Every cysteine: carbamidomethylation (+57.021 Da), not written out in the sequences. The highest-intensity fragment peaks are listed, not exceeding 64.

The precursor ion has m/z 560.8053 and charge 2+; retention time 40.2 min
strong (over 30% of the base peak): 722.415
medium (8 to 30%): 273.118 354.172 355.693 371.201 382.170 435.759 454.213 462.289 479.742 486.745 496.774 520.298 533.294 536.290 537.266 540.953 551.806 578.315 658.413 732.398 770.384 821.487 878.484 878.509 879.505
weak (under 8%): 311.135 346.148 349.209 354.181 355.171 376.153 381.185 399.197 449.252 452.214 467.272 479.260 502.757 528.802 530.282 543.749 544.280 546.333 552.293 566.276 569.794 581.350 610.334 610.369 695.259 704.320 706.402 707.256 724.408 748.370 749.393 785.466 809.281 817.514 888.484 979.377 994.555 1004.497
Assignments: 349.209 (y3), 462.289 (y4), 722.415 (y6), 821.487 (y7), 878.509 (y8), 496.774 (y9++), 399.197 (b5), 658.413 (y6-CH4SO), 381.185 (b5-H2O), 382.170 (b5-NH3), 551.806 (parent-H2O++), 552.293 (parent-NH3++)
Candidate: GANGVIM[Oxidation]ITTK
P(correct): 99%
Modifications: oxidation on M7; Formula: C47H85N13O16S; Precursor error: +0.2 ppm; Matched intensity: 35%; Stretches of unproven order: G1-A2, I6-M7, T9-K11

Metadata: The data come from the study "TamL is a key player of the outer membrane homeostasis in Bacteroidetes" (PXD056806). Organism of origin: Flavobacterium johnsoniae. Experimental condition: medium: CYE medium. Proteolytic enzyme: trypsin. The instrument in this experiment was timsTOF Pro.